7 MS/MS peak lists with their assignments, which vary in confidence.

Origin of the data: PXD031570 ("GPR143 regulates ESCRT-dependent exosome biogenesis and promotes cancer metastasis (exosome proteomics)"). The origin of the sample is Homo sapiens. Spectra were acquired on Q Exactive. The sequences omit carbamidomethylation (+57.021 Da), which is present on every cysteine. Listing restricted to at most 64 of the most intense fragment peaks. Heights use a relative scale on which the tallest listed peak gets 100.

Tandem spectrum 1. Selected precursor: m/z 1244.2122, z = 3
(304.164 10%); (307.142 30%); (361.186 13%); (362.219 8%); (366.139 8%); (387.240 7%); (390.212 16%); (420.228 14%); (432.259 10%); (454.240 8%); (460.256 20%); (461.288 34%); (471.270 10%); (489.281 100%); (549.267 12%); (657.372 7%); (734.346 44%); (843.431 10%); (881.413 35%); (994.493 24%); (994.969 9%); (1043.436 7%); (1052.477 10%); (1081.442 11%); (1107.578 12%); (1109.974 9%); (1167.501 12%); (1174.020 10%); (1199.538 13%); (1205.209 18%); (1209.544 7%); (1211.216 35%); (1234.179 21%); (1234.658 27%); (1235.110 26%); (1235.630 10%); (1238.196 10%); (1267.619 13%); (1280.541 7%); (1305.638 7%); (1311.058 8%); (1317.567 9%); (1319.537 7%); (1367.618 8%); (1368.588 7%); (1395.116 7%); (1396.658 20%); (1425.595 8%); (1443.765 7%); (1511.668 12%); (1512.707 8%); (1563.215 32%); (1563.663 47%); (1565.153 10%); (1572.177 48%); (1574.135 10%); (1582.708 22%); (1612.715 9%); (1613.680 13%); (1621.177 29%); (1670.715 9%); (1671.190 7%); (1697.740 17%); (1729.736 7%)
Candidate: unknown

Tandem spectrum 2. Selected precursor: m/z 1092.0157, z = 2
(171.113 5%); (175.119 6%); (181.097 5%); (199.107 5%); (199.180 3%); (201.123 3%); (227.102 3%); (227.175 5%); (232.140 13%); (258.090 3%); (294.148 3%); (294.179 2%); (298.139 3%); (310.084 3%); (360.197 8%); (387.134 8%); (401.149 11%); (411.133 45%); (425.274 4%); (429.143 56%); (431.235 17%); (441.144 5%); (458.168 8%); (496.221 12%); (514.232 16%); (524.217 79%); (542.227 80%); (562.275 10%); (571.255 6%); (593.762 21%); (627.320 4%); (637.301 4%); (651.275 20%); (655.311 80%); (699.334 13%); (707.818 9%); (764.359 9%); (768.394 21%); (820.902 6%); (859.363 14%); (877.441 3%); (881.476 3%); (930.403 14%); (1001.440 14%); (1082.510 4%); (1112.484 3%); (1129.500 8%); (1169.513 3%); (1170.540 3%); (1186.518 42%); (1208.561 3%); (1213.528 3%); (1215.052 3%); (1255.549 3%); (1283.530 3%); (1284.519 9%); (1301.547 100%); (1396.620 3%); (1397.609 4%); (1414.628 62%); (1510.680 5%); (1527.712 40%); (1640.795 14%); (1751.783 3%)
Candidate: unassigned

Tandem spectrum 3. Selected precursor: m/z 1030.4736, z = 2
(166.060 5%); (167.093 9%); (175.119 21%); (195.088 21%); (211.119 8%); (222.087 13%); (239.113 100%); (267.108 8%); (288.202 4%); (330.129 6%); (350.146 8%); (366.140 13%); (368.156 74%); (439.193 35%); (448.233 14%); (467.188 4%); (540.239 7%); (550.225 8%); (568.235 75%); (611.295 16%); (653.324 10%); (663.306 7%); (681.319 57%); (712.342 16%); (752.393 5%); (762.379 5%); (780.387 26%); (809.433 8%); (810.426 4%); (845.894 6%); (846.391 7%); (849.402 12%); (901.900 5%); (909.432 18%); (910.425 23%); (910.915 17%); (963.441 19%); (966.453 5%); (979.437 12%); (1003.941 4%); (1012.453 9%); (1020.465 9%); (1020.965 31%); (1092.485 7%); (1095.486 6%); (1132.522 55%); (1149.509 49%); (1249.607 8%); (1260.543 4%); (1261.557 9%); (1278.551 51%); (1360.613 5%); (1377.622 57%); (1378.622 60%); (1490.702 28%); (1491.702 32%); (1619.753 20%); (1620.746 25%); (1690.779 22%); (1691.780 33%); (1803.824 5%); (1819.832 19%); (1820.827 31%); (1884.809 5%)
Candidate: no peptide assigned

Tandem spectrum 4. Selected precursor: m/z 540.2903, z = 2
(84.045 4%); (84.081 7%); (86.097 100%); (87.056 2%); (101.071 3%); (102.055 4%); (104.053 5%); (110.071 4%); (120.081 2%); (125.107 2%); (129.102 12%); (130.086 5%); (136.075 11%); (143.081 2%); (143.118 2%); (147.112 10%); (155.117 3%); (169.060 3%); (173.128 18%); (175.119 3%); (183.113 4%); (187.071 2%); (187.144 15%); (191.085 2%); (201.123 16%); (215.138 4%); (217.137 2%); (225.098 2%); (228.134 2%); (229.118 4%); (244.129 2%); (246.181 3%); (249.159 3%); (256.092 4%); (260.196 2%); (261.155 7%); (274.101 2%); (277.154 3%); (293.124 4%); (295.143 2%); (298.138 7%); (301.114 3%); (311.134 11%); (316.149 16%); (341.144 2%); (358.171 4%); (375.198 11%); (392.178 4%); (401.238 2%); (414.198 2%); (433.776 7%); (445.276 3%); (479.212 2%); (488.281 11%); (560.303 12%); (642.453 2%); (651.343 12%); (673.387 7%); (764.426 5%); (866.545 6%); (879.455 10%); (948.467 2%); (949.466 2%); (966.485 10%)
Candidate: LSDILT[Phospho]IPK
Estimated confidence: high, 95%
Precursor mass error: -1.4 ppm
Explained intensity: 54%
Species: Homo sapiens
Residues the ladder does not order: L5-P8
Annotation: 147.112 y1, 651.343 y5, 764.426 y6, 879.455 y7, 966.485 y8, 201.123 b2, 316.149 b3, 129.102 y1-H2O, 130.086 y1-NH3, 949.466 y8-NH3, 183.113 b2-H2O, 298.138 b3-H2O, 173.128 a2, 229.118 internal-DI, 84.081 K-NH3 immonium, 86.097 L/I immonium

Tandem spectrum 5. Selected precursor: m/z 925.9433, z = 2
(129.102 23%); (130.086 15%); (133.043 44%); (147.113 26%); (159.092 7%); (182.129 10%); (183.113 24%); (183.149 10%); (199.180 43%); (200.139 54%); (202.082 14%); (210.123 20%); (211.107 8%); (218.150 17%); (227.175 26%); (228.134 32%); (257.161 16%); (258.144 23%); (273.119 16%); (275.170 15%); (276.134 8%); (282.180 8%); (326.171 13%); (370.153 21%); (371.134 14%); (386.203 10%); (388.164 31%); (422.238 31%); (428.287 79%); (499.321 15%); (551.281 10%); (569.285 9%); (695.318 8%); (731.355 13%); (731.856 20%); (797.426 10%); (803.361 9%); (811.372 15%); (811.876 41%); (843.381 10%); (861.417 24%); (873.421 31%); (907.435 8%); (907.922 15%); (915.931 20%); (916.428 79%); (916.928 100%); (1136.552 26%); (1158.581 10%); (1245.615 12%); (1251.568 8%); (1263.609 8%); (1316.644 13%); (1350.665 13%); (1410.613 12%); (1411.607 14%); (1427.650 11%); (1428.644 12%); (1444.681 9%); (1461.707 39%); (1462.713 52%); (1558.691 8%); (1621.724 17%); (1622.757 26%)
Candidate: none found

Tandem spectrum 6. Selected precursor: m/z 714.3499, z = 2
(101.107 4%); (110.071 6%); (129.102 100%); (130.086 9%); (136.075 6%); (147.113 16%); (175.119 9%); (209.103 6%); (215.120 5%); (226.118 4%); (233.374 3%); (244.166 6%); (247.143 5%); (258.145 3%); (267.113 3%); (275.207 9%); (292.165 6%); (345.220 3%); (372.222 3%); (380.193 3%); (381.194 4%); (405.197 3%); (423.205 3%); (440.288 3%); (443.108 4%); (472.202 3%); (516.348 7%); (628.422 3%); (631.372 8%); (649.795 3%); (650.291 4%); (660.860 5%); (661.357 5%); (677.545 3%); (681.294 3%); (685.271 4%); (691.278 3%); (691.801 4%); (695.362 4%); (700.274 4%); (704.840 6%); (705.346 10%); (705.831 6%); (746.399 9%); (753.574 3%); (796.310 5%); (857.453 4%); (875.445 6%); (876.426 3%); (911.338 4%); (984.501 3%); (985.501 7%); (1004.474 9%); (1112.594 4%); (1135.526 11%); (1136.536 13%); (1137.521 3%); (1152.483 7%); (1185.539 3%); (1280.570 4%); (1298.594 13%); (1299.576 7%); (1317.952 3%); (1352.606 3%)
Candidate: unassigned

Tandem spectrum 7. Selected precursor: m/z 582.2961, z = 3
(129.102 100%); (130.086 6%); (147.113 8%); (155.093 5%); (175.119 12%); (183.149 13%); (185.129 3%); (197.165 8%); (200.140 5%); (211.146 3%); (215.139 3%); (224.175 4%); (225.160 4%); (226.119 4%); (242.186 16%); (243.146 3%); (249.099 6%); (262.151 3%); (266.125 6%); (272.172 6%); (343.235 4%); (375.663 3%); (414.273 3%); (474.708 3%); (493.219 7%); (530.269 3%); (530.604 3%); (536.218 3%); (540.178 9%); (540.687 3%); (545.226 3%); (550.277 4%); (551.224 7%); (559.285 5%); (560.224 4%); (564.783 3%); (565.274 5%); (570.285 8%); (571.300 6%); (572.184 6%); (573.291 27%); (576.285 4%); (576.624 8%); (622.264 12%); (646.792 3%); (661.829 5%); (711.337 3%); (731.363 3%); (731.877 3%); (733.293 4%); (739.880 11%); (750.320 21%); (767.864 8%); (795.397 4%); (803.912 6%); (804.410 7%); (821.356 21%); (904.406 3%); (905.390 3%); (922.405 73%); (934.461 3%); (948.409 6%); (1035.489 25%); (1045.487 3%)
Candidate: not identified